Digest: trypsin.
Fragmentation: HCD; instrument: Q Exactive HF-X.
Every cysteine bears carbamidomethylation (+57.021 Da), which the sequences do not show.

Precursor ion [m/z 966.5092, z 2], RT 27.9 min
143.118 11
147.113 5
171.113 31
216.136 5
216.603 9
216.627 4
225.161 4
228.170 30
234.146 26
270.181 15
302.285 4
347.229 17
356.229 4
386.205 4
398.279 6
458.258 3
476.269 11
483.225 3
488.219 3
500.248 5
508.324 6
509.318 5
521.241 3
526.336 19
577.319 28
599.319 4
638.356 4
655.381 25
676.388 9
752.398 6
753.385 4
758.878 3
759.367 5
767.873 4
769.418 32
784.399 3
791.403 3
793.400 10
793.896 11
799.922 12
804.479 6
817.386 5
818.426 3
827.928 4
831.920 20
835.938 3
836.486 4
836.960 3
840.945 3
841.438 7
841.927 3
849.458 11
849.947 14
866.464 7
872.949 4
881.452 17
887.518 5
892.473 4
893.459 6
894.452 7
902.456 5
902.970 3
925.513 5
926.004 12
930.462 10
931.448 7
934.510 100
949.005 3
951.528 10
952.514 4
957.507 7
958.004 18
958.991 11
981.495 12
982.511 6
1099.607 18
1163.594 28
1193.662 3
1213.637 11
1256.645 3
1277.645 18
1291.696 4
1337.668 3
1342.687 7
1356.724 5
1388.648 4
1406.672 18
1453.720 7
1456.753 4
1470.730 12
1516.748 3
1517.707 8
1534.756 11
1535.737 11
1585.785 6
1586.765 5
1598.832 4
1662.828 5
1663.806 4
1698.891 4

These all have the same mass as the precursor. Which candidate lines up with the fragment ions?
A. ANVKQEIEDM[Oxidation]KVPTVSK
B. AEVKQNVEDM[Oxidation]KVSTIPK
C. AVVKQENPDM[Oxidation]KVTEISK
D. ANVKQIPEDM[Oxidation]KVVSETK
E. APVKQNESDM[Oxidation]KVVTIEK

C.

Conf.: high, 99%
Labelled peaks:
147.113: y1
234.146: y2
347.229: y3
476.269: y4
577.319: y5
676.388: y6
804.479: y7
951.528: y8
1163.594: y10
1277.645: y11
1406.672: y12
1534.756: y13
767.873: y13(2+)
1662.828: y14
831.920: y14(2+)
881.452: y15(2+)
171.113: b2
270.181: b3
398.279: b4
526.336: b5
655.381: b6
769.418: b7
866.464: b8
981.495: b9
1256.645: b11
1456.753: b13
1585.785: b14
793.400: b14(2+)
1698.891: b15
849.947: b15(2+)
893.459: b16(2+)
216.136: y2-H2O
458.258: y4-H2O
887.518: y8-CH4SO
1099.607: y10-CH4SO
1213.637: y11-CH4SO
1342.687: y12-CH4SO
1388.648: y12-H2O
1516.748: y13-H2O
1517.707: y13-NH3
758.878: y13-H2O(2+)
759.367: y13-NH3(2+)
1598.832: y14-CH4SO
799.922: y14-CH4SO(2+)
872.949: y15-NH3(2+)
508.324: b5-H2O
509.318: b5-NH3
638.356: b6-NH3
752.398: b7-NH3
849.458: b8-NH3
1291.696: b12-CH4SO
1337.668: b12-H2O
784.399: b14-H2O(2+)
840.945: b15-H2O(2+)
841.438: b15-NH3(2+)
143.118: a2
934.510: p-CH4SO(2+)
957.507: p-H2O(2+)
958.004: p-NH3(2+)
228.170: internal VK
356.229: internal VKQ
386.205: internal KQE
488.219: internal PDM[Oxidation]K
500.248: internal KQEN
793.896: b14(2+) M+1